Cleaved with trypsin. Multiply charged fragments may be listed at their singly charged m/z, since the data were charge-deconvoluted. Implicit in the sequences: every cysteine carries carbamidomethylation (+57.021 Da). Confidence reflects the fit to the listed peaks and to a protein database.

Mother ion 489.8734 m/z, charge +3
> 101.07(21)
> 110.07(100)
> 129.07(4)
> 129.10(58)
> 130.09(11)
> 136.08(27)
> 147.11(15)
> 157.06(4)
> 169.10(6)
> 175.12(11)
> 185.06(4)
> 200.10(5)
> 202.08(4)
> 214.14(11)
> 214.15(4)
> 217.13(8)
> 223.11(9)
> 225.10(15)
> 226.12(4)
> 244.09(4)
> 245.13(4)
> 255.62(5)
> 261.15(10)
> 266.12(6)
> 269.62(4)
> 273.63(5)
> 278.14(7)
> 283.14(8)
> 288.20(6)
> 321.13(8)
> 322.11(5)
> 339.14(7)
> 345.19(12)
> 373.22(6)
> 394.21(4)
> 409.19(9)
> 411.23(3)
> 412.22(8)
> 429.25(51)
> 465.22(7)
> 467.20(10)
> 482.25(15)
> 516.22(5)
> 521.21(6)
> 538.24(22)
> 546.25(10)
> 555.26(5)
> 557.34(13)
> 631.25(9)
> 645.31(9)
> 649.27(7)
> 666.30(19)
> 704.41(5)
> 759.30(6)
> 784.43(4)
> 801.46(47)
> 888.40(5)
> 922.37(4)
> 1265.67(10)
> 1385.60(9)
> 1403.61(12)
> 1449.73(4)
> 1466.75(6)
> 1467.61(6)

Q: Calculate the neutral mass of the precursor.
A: Using (m/z − 1.00728) × 3, the mass is 1466.598 Da.

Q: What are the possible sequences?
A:
1. HSYQDQYHSM[+15.9949]R [firm]

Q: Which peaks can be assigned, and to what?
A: 175.12 (y1); 409.19 (y3); 546.25 (y4); 273.63 (y4²⁺); 225.10 (b2); 516.22 (b4); 631.25 (b5); 759.30 (b6); 922.37 (b7); 345.19 (y3-CH4SO); 482.25 (y4-CH4SO); 645.31 (y5-CH4SO); 888.40 (y7-CH4SO); 521.21 (b8-H2O²⁺); 1467.61 (prec); 101.07 (imm. Q); 110.07 (imm. H); 136.08 (imm. Y)

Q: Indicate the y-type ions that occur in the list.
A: y1, y3 and y4.

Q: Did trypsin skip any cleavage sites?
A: Missed cleavages: none.

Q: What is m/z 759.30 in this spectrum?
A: At m/z 759.30 the ion is b6, which denotes the first 6 residues (HSYQDQ), charge 1+.